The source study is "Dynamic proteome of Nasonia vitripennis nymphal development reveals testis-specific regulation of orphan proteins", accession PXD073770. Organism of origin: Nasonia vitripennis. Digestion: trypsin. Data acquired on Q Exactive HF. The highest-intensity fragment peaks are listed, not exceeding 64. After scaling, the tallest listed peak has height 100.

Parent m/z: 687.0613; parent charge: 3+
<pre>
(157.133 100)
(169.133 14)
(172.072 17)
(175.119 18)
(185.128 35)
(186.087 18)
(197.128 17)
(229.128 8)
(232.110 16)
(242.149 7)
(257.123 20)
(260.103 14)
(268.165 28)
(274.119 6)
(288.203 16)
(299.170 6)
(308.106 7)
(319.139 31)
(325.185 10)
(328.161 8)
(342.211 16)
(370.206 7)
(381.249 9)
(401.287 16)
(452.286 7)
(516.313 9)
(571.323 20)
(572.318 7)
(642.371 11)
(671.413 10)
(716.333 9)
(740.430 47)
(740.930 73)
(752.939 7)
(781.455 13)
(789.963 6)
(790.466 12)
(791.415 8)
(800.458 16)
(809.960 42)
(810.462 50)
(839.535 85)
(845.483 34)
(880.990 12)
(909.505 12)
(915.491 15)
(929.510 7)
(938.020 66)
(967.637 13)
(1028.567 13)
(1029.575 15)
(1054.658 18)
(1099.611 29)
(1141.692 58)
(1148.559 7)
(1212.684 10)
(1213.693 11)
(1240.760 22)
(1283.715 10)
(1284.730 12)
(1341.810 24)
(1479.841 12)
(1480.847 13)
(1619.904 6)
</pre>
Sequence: ALGGAAGGYTVSSKPLIDLLR, high, 90%
Modifications: none; Elemental formula: C92H155N25O28; Mass error: +7.1 ppm; Share of listed intensity explained: 57%; Backbone bonds with an ion: 17 of 20; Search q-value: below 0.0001
Peak assignments:
157.133 a2
175.119 y1
185.128 b2
186.087 internal GGA
242.149 b3
257.123 internal GGAA
288.203 y2
299.170 b4
342.211 a5
370.206 b5
401.287 y3
516.313 y4
671.413 y12²⁺
752.939 y13²⁺
781.455 y14²⁺
809.960 y15²⁺
810.462 y15²⁺ iso1
839.535 y7
845.483 y16²⁺
880.990 y17²⁺
909.505 y18²⁺
929.510 y19-NH3²⁺
938.020 y19²⁺
967.637 y8
1054.658 y9
1141.692 y10
1240.760 y11
1341.810 y12
Apparently also in the isolation window: NGFC(+57.02)VPVAIALDTKGPEIR (3+, m/z 686.37): b2 172.072, b3 319.139, y7 800.458, y8 915.491, y9 1028.567, y10 1099.611, y14 1479.841